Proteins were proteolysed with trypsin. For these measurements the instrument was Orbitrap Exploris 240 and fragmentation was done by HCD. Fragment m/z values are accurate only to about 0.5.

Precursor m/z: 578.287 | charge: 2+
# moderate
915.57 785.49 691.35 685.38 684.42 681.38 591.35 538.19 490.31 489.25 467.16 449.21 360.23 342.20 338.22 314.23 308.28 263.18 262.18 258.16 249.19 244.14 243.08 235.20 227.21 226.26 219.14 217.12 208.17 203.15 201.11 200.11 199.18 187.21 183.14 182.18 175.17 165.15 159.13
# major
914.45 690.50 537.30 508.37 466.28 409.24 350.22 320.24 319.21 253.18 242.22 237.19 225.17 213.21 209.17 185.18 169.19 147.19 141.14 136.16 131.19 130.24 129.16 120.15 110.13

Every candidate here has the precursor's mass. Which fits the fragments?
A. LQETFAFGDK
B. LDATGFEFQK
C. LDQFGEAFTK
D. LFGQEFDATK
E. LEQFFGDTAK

Answer: A (LQETFAFGDK). Matching the b and y ions to the spectrum gives 11 for A, 1 for B, 3 for C, 2 for D and 4 for E.

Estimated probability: 0.99
Labelled peaks:
120.15	imm F
129.16	y1-H2O
147.19	y1
225.17	b2-NH3
242.22	b2
262.18	y2
319.21	y3
449.21	y4-NH3
466.28	y4
467.16	y4 isotope
537.30	y5
538.19	y5 isotope
591.35	a5
684.42	y6
690.50	b6
691.35	b6 isotope
785.49	y7
914.45	y8